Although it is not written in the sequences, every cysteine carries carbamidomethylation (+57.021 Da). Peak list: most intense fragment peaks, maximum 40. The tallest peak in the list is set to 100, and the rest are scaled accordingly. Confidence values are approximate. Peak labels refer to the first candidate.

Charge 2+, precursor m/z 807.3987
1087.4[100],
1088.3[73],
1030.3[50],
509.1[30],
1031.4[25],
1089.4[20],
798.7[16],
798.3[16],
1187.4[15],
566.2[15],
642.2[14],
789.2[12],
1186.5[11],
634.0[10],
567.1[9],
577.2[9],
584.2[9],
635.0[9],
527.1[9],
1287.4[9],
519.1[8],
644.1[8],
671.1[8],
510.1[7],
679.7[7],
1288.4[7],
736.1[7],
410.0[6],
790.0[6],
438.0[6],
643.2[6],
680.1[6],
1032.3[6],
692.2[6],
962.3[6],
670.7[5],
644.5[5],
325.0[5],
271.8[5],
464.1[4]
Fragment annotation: 519.1 is y4, 634.0 is y5, 1030.3 is y9, 1087.4 is y10, 1186.5 is y11, 1287.4 is y12, 644.1 is y12²⁺, 679.7 is y13²⁺, 736.1 is y14²⁺, 527.1 is b6, 584.2 is b7, 670.7 is y13-H2O²⁺, 410.0 is b5-H2O, 509.1 is b6-H2O, 566.2 is b7-H2O, 962.3 is b11-H2O, 798.3 is precursor-H2O²⁺, 1031.4 is y9 M+1, 1088.3 is y10 M+1, 1288.4 is y12 M+1
Rank 1: AALATVGPEGLDCSPR
Posterior probability: 99%
Runners-up: nothing close
Modified residues: only the fixed ones
Theoretical neutral mass: 1612.7879 Da
Error: -3.1 ppm
Bonds covered: 8 of 15
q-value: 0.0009
Specificity: one end was not made by the enzyme
Order taken from the database: P8-L11, C13-R16

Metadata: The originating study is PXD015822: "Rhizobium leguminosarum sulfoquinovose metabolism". Species: Rhizobium cf. leguminosarum. Proteins were digested with trypsin. Run on LTQ Orbitrap Elite, fragmented with CID. Fragment m/z values are accurate only to about 0.5.